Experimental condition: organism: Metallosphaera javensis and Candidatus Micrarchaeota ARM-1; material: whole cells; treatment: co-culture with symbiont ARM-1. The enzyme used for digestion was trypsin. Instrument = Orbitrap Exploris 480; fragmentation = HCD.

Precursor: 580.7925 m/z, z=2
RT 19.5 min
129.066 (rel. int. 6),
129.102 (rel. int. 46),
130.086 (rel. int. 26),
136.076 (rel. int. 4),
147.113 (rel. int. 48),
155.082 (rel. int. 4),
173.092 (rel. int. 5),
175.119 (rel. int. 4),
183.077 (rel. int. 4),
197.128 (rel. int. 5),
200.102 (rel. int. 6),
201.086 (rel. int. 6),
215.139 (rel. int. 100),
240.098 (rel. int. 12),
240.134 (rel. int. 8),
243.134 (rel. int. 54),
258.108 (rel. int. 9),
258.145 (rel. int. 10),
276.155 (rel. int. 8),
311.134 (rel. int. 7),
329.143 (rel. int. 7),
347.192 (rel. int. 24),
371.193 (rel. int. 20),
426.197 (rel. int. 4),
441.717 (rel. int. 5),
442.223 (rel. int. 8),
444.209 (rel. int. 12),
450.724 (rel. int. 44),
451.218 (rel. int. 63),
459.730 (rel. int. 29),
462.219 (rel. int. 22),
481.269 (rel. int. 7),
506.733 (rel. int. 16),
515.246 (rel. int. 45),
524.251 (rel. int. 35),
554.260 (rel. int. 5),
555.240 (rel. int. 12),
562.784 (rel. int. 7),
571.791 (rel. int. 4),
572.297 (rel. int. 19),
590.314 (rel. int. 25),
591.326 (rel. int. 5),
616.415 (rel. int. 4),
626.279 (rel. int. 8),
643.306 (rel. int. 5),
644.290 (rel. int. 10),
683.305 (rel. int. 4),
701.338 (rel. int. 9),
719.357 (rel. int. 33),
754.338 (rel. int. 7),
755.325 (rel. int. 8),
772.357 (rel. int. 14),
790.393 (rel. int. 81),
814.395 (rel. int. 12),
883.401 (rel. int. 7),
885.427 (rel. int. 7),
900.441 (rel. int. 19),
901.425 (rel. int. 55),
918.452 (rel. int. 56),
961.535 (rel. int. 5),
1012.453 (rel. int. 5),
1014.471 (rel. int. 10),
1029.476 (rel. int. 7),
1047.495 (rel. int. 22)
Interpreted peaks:
- y1-H2O, 129.10
- y1-NH3, 130.09
- y1, 147.11
- int AE-CO, 173.09
- int AE-H2O, 183.08
- int QA, 200.10
- int AE, 201.09
- a2, 215.14
- int EQ-H2O, 240.10
- b2, 243.13
- int EQ, 258.11
- y2-H2O, 258.15
- y2, 276.16
- int EQA-H2O, 311.13
- int EQA, 329.14
- y3, 347.19
- b3, 371.19
- y4-H2O, 444.21
- y8-H2O++, 450.72
- y8-NH3++, 451.22
- y8++, 459.73
- y4, 462.22
- y9-H2O++, 515.25
- y9++, 524.25
- precursor-H2O++, 571.79
- y5, 590.31
- y6, 719.36
- y7, 790.39
- b7, 814.40
- b8, 885.43
- y8-H2O, 900.44
- y8-NH3, 901.43
- y8, 918.45
- b9, 1014.47
- y9-H2O, 1029.48
- y9, 1047.50
Hits:
1. LEQAEKDAEK (near certain, 99%)
Calculated monoisotopic mass: 1159.5721 Da; Share of listed intensity explained: 83%; Bonds covered: 9 of 9; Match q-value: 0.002; Observed mass: 1159.570 Da; Order taken from the database: none